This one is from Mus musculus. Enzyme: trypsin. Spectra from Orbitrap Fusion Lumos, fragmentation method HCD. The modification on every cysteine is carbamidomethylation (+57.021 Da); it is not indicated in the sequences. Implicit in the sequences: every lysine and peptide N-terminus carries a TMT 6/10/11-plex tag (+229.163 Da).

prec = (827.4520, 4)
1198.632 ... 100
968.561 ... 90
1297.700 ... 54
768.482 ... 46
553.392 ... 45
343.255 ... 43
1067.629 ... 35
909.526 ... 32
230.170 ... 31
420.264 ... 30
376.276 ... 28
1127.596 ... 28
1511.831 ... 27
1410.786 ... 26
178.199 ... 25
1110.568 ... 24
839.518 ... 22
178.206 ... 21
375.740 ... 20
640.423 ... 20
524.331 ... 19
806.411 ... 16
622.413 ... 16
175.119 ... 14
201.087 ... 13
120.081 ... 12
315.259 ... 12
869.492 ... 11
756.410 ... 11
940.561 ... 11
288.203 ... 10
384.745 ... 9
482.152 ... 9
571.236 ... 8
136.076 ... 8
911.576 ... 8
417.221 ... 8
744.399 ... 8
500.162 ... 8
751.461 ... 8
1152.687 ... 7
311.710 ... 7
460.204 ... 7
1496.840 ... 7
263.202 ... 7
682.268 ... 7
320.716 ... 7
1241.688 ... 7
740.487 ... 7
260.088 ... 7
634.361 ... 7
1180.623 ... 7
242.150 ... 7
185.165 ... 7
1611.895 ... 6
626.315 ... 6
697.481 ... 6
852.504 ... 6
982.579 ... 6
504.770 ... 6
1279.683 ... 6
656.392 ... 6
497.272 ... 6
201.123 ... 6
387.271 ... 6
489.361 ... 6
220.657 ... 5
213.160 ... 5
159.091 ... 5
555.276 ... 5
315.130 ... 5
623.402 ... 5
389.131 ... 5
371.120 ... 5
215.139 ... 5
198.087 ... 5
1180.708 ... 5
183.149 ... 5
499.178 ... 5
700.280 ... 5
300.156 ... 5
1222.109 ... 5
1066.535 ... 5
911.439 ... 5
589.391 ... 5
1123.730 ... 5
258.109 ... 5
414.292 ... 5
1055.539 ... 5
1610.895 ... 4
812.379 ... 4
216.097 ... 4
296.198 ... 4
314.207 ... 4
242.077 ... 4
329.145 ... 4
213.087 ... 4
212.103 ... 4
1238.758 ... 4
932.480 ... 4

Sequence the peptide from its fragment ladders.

With a charge of 4+, the precursor at m/z 827.4520 amounts to 3305.779 Da as a neutral molecule.

In the y series, reading runs from the C-terminus and begins at water plus a proton (19.018):
y1 175.119: +156.101 = R
y2 288.203: +113.084 = L/I
y3 387.271: +99.068 = V
y4 524.331: +137.060 = H
y5 623.402: +99.071 = V
y6 751.461: +128.059 = Q
y7 852.504: +101.043 = T
y8 909.526: +57.022 = G
y(n) 1127.596: +218.070 = possibly A + M(+15.99), or M + S (order not shown)
y(n) 1198.632: +71.036 = A
y(n) 1297.700: +99.068 = V
y(n) 1410.786: +113.086 = L/I
y(n) 1511.831: +101.045 = T
y(n) 1610.895: +99.064 = V
End of the y ladder to MH+: 1695.89 = an open gap

b series (read from the N-terminus; start 1.007, a proton):
b1 343.255: +342.248 = L/I with the terminal +229.16
b3 553.392: +210.137 = possibly L/I + P (order not shown)
b4 640.423: +87.031 = S
b5 768.482: +128.059 = Q
b6 839.518: +71.036 = A
b7 968.561: +129.043 = E
b8 1067.629: +99.068 = V
b9 1180.708: +113.079 = L/I

b 1180.708 plus y 1610.895 differs from the neutral mass plus two protons by 516.19 = an open gap

What the steps support is L(210.137 Da)SQAEVL(516.19 Da)VTLVA(218.070 Da)GTQVHVLR; they leave the rest open. L stands for leucine or isoleucine, which have the same mass.

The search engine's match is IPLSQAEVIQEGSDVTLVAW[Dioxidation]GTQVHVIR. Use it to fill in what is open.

210.137 Da is PL, whose residues add up to 210.137.
516.19 Da is QEGSD, whose residues add up to 516.182.
218.070 Da is W[Dioxidation], whose residues add up to 218.069.
The whole peptide comes to 3305.782 Da, against 3305.779 measured.

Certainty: high, 90%
Fragment matches:
159.09	imm(W)
175.12	y1
185.17	internal VI-28
198.09	internal SQ-18
201.09	internal AE
201.12	internal LS
213.16	internal VI
215.14	internal TL
216.10	internal SQ
230.17	intact tag
242.08	internal GSD-18
242.15	internal IQ
258.11	internal QE
260.09	internal GSD
288.20	y2
296.20	internal VTL-18
300.16	internal AEV
314.21	internal VTL
315.13	internal QEG
315.26	a1
329.15	internal QAE
343.26	b1
387.27	y3
389.13	internal EGSD
497.27	internal PLSQA
524.33	y4
553.39	b3
622.41	b4-18
623.40	y5
626.32	internal PLSQAE
640.42	b4
740.49	a5
751.46	y6
768.48	b5
839.52	b6
852.50	y7
909.53	y8
940.56	a7
968.56	b7
1055.54	y19-17^2
1067.63	b8
1110.57	y9-17
1127.60	y9
1180.62	y10-18
1180.71	b9
1198.63	y10
1279.68	y11-18
1297.70	y11
1410.79	y12
1511.83	y13
1610.90	y14
1611.90	y14+i